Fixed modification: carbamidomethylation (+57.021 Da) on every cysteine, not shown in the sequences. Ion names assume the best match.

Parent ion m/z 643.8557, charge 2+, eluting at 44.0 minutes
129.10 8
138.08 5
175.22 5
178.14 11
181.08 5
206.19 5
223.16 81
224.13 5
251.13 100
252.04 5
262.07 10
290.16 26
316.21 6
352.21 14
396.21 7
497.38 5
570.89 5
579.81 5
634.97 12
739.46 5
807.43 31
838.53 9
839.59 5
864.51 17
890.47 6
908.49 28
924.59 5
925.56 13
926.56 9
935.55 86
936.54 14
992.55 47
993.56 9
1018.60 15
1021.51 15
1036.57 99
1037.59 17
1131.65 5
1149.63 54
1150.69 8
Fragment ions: 129.10 y1-H2O, 223.16 a2, 251.13 b2, 316.21 b6-H2O^2, 352.21 b3, 570.89 b11^2, 634.97 precursor-H2O^2, 739.46 y7, 838.53 y8, 839.59 y8 13C, 935.55 y9, 936.54 y9 13C, 1018.60 y10-H2O, 1036.57 y10, 1037.59 y10 13C, 1131.65 y11-H2O, 1149.63 y11, 1150.69 y11 13C
Peptide: HLTPVTLELGGK + a sodium ion in place of a proton (+21.982 Da) (site open) (prob. 0.90)

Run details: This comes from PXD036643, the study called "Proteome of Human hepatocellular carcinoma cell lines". Source organism: Homo sapiens. Sample conditions: run type: fraction series; strain: HCCLM3; material: cultured cells; health: hepatocellular carcinoma; medium: DMEM with 10% fetal bovine serum; extract: whole-cell lysate tryptic peptides, high-pH reversed-phase fractionated; fraction: 5. The protease here was trypsin. Run on Q Exactive HF, fragmented with HCD. Fragments were measured at unit resolution, so match them within 0.5 m/z.